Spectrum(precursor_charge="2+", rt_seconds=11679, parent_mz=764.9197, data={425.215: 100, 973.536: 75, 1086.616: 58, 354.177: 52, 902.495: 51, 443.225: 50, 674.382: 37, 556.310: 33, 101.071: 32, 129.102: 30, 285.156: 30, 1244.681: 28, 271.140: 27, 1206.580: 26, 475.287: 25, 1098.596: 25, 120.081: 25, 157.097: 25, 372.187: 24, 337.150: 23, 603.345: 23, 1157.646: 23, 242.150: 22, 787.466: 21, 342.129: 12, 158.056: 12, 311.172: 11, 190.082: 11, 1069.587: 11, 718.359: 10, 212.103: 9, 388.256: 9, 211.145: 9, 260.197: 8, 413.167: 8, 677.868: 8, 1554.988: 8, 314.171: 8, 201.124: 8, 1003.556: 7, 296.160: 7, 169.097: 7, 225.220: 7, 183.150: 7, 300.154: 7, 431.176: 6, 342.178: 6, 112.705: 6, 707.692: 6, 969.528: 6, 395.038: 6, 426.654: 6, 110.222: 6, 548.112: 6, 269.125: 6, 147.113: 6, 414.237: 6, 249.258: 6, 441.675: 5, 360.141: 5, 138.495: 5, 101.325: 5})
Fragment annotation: 101.071 (immonium Q), 129.102 (a1), 147.113 (y1), 157.097 (b1), 242.150 (internal QL), 260.197 (y2), 285.156 (b2), 300.154 (internal LAD), 354.177 (b3-H2O), 372.187 (b3), 388.256 (y3), 425.215 (b4-H2O), 443.225 (b4), 475.287 (y4), 556.310 (b5), 603.345 (y5), 674.382 (y6), 677.868 (y13-H2O^2), 787.466 (y7), 902.495 (y8), 973.536 (y9), 1069.587 (y10-NH3), 1086.616 (y10), 1157.646 (y11), 1244.681 (y12)
Peptide: (carb)-IQSALADIAQSQLK
Posterior probability: 99%
Lower-ranked matches: none in contention
PTMs: carbamylation on the N-terminus
Mass error: -0.5 ppm
Organism: Homo sapiens
Observed mass: 1527.825 Da
Stretches of unproven order: none

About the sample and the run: Taxon: Homo sapiens. Conditions of this sample: material: cells; strain: 143B.TK- and its rho0 derivative (mixed); method: SILAC labelling, Q Exactive; silac mix: rho0 cells versus parental 143B.TK- cells. Protein cleavage by trypsin. Fragmentation | HCD.